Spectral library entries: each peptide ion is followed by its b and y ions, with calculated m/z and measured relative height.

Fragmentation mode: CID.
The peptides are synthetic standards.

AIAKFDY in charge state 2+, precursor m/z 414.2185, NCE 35
182.081:6.00 <y1> | 185.128:28.00 <b2>
256.166:2.00 <b3> | 378.700:2.00 <y6²⁺>
572.271:4.00 <y4> | 643.309:100.00 <y5>
646.356:10.00 <b6>

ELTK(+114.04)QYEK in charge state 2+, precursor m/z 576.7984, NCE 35
243.134:10.00 <b2> | 276.155:20.00 <y2>
344.182:12.00 <b3> | 405.211:22.00 <y5²⁺>
439.219:54.98 <y3> | 455.735:100.00 <y6²⁺>
503.746:3.00 <b7²⁺> | 512.277:25.00 <y7²⁺>
586.320:4.00 <b4> | 714.378:7.00 <b5>
809.415:33.01 <y5> | 877.441:7.00 <b6>
910.463:52.98 <y6> | 1006.484:23.00 <b7>

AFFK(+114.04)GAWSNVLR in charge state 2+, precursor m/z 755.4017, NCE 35
219.113:2.00 <b2> | 288.203:14.00 <y2>
366.181:6.00 <b3> | 387.271:5.00 <y3>
423.235:6.00 <y7²⁺> | 461.732:4.00 <b7²⁺>
501.314:18.99 <y4> | 505.248:1.00 <b8²⁺>
562.270:2.00 <b9²⁺> | 572.815:52.98 <y9²⁺>
588.346:47.00 <y5> | 608.319:50.00 <b4>
611.804:5.00 <b10²⁺> | 646.349:85.01 <y10²⁺>
665.341:10.00 <b5> | 668.346:9.00 <b11²⁺>
719.883:14.00 <y11²⁺> | 736.378:43.99 <b6>
774.426:54.00 <y6> | 845.463:18.01 <y7>
902.484:100.00 <y8> | 922.457:24.00 <b7>
1009.489:12.00 <b8> | 1123.532:1.00 <b9>
1144.622:16.00 <y9> | 1222.600:10.00 <b10>
1291.691:3.00 <y10> | 1335.684:15.00 <b11>

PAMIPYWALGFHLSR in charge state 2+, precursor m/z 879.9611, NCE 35
300.138:11.00 <b3> | 375.235:1.00 <y3>
413.222:12.00 <b4> | 510.274:1.00 <b5>
512.294:6.00 <y4> | 625.327:1.00 <y10²⁺>
659.362:3.00 <y5> | 673.854:18.01 <y11²⁺>
716.384:16.00 <y6> | 730.396:12.00 <y12²⁺>
749.389:3.00 <b13²⁺> | 792.905:2.00 <b14²⁺>
795.916:7.00 <y13²⁺> | 829.468:9.00 <y7>
831.435:4.00 <y14²⁺> | 859.417:6.00 <b7>
900.505:11.00 <y8> | 930.454:5.00 <b8>
1043.538:5.00 <b9> | 1086.584:8.00 <y9>
1100.560:2.00 <b10> | 1247.628:3.00 <b11>
1249.648:4.00 <y10> | 1346.700:100.00 <y11>
1384.687:2.00 <b12> | 1459.784:2.00 <y12>
1497.771:3.00 <b13> | 1584.803:2.00 <b14>

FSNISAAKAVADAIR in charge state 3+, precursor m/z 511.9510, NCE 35
175.119:4.00 <y1> | 235.108:13.00 <b2>
273.156:3.00 <y5²⁺> | 288.203:6.00 <y2>
322.690:8.00 <y6²⁺> | 358.208:5.00 <y7²⁺>
359.240:11.00 <y3> | 410.222:3.00 <b8²⁺>
422.256:2.00 <y8²⁺> | 445.740:7.00 <b9²⁺>
457.775:23.00 <y9²⁺> | 462.235:3.00 <b4>
474.267:45.00 <y4> | 493.293:12.00 <y10²⁺>
495.274:26.00 <b10²⁺> | 530.793:6.00 <b11²⁺>
536.809:1.00 <y11²⁺> | 545.304:100.00 <y5>
549.267:2.00 <b5> | 588.306:6.00 <b12²⁺>
593.351:3.00 <y12²⁺> | 620.304:2.00 <b6>
623.825:4.00 <b13²⁺> | 644.373:30.00 <y6>
650.373:60.99 <y13²⁺> | 680.367:1.00 <b14²⁺>
691.341:1.00 <b7> | 693.889:13.00 <y14²⁺>
715.410:17.00 <y7> | 819.436:4.00 <b8>
890.473:9.00 <b9> | 989.541:2.00 <b10>

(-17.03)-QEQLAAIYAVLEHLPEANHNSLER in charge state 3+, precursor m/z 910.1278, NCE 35
369.140:33.01 <b3> | 470.733:1.00 <y8²⁺>
482.225:25.00 <b4> | 504.278:1.00 <y4>
553.262:35.01 <b5> | 583.781:9.00 <y10²⁺>
618.321:3.00 <y5> | 624.299:26.00 <b6>
640.323:3.00 <y11²⁺> | 708.853:8.00 <y12²⁺>
737.383:12.00 <b7> | 755.379:3.00 <y6>
773.374:8.00 <y13²⁺> | 829.916:21.00 <y14²⁺>
869.422:3.00 <y7> | 879.450:18.01 <y15²⁺>
914.969:1.00 <y16²⁺> | 940.460:4.00 <y8>
971.483:4.00 <b9> | 987.502:5.00 <b18²⁺>
996.500:98.00 <y17²⁺> | 1053.042:70.02 <y18²⁺>
1056.031:1.00 <b19²⁺> | 1069.502:1.00 <y9>
1070.552:3.00 <b10> | 1088.561:100.00 <y19²⁺>
1124.079:60.99 <y20²⁺> | 1166.555:25.00 <y10>
1180.621:11.00 <y21²⁺> | 1277.632:2.00 <b23²⁺>
1279.639:4.00 <y11> | 1416.698:2.00 <y12>
1449.737:1.00 <b13> | 1562.821:2.00 <b14>

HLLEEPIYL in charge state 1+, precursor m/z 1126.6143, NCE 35
364.234:3.00 <b3> | 493.277:14.00 <b4>
505.302:16.00 <y4> | 622.320:87.01 <b5>
634.345:3.00 <y5> | 719.372:5.00 <b6>
763.387:2.00 <y6> | 832.456:50.00 <b7>
876.471:5.00 <y7> | 989.555:3.00 <y8>
995.520:100.00 <b8>

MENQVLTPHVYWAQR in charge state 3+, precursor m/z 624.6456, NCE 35
261.090:12.00 <b2> | 303.178:2.00 <y2>
374.215:2.00 <y3> | 375.133:4.00 <b3>
480.246:22.00 <y7²⁺> | 503.192:9.00 <b4>
525.755:3.00 <b9²⁺> | 528.772:48.00 <y8²⁺>
560.294:5.00 <y4> | 575.290:5.00 <b10²⁺>
579.296:100.00 <y9²⁺> | 602.260:23.00 <b5>
635.838:37.99 <y10²⁺> | 685.372:43.99 <y11²⁺>
715.344:18.01 <b6> | 723.357:12.00 <y5>
749.861:17.00 <b12²⁺> | 806.423:99.02 <y13²⁺>
816.392:3.00 <b7> | 822.426:6.00 <y6>
849.409:2.00 <b14²⁺> | 870.944:31.01 <y14²⁺>
959.485:2.00 <y7> | 1056.537:5.00 <y8>
1157.585:2.00 <y9>